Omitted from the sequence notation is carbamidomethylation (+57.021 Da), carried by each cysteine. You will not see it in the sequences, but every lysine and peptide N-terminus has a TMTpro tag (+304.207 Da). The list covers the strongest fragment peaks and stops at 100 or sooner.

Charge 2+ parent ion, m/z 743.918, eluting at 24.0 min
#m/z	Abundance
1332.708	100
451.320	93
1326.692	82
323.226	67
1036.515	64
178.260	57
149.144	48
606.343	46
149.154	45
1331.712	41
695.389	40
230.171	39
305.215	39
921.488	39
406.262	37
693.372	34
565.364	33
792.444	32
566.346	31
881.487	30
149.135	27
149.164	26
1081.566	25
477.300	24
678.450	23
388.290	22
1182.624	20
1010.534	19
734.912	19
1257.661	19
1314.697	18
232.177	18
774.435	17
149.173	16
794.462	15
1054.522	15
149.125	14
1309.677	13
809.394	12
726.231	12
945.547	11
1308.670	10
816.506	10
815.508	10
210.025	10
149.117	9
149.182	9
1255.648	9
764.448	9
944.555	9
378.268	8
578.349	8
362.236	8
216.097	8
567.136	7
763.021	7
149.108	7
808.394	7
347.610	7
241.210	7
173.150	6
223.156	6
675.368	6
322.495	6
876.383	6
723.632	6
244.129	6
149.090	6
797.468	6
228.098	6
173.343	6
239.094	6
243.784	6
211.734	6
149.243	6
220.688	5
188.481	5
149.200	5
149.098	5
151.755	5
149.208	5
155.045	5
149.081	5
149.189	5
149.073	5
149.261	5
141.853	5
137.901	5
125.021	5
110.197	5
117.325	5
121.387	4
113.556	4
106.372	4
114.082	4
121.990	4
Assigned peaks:
y1 +K	451.320
y2 +D	566.346
y3 +E	695.389
y4 +V	794.462
y5 +S	881.487
y6 +E	1010.534
y7 +A	1081.566
b1 +T	406.262
b2 +A	477.300
b3 +E	606.343
b4 +S	693.372
b5 +V	792.444
b6 +E	921.488
b7 +D	1036.515
b4-H2O	675.368
b5-H2O	774.435
a1	378.268
a3	578.349
a5	764.448
parent-H2O^2+	734.912
tag ion	305.215
Top candidate: TAESVEDK 0.99
Mods: only the fixed ones | Elemental formula: C51[13C]14H109N11[15N]4O23 | Calculated mass: 1485.8172 Da | Cleavages seen: 7 of 7 | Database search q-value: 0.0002 | Protein's organism: Mus musculus | Precursor neutral mass: 1485.821 Da

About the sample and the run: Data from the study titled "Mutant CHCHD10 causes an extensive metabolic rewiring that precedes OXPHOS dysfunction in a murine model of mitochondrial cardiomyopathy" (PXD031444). Sample: Mus musculus. Sample details: material: heart. Proteins were proteolysed with trypsin. For these measurements the instrument was Orbitrap Fusion Lumos and fragmentation was done by HCD.